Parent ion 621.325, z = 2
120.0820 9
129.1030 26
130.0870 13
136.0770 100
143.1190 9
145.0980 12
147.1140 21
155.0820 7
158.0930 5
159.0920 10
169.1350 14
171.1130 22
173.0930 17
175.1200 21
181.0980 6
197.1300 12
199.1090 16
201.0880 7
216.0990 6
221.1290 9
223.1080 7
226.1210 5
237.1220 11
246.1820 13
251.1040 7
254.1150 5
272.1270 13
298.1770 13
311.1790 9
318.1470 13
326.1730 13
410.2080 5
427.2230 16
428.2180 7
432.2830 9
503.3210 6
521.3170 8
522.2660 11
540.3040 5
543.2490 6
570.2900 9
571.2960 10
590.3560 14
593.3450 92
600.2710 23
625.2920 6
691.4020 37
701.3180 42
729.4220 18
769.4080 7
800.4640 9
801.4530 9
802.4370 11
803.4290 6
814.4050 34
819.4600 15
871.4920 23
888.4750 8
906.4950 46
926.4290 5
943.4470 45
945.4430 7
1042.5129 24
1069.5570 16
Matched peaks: 147.1140: y1, 246.1820: y2, 432.2830: y4, 503.3210: y5, 590.3560: y6, 691.4020: y7, 819.4600: y8, 906.4950: y9, 1069.5570: y10, 173.0930: b2, 129.1030: y1-H2O, 130.0870: y1-NH3, 801.4530: y8-H2O, 802.4370: y8-NH3, 888.4750: y9-H2O, 155.0820: b2-H2O, 318.1470: b3-H2O, 145.0980: a2, 136.0770: Imm-Y
Interpretation: ATYSQTSASVVK (0.99)
Monoisotopic mass: 1240.6299 Da
Share of listed intensity explained: 38%
Source protein: Pre-rRNA-processing protein TSR2 (At5g27990, A0A5S9YA62)
Order not shown by the fragments: A1-T2, S9-V10

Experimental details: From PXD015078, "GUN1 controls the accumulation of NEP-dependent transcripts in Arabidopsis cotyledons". Origin (species): Arabidopsis thaliana. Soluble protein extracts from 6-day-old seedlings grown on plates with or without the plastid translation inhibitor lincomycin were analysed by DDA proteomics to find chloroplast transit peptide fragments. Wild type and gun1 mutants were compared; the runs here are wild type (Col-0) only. The sample: strain: Col-0; genotype: wild type; material: seedlings (cotyledons); treatment: lincomycin; time: 6 days after sowing; extract: soluble protein fraction. Enzyme used for proteolysis: trypsin. MS instrument: Q Exactive.